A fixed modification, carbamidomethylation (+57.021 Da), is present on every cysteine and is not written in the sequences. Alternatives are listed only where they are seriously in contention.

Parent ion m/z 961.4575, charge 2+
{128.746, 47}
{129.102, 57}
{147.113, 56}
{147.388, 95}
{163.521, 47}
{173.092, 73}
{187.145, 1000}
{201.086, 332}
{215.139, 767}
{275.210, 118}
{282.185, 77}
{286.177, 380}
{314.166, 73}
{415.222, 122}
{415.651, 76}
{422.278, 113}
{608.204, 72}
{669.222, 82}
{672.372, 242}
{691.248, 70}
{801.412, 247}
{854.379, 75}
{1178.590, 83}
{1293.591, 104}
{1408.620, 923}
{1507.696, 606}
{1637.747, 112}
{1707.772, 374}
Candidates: {"TLAEVDDDYVESYFKK": "99%"}
Explained intensity: 88%
Bonds covered: 11 of 15
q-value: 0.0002
Observed mass: 1920.900 Da
Stretches of unproven order: T1-L2, D8-V10, S12-Y13
Peaks accounted for:
- y1-H2O, 129.102
- y1, 147.113
- int. AE-CO, 173.092
- a2, 187.145
- int. AE, 201.086
- b2, 215.139
- y2, 275.210
- b3, 286.177
- b4, 415.222
- y3, 422.278
- y5, 672.372
- y6, 801.412
- y14++, 854.379
- y9, 1178.590
- y10, 1293.591
- y11, 1408.620
- y12, 1507.696
- y14, 1707.772

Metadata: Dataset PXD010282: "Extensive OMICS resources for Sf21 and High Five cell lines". Species listed for the study: Spodoptera frugiperda and Trichoplusia ni. Sample details: strain: High Five; material: cells; extract: tryptic peptides, high pH reversed-phase prefractionated; method: MaxQuant Andromeda peak list, HCD FTMS. Cleaved with trypsin. Processing: isotope clusters collapsed and converted to charge 1; other peaks left as measured.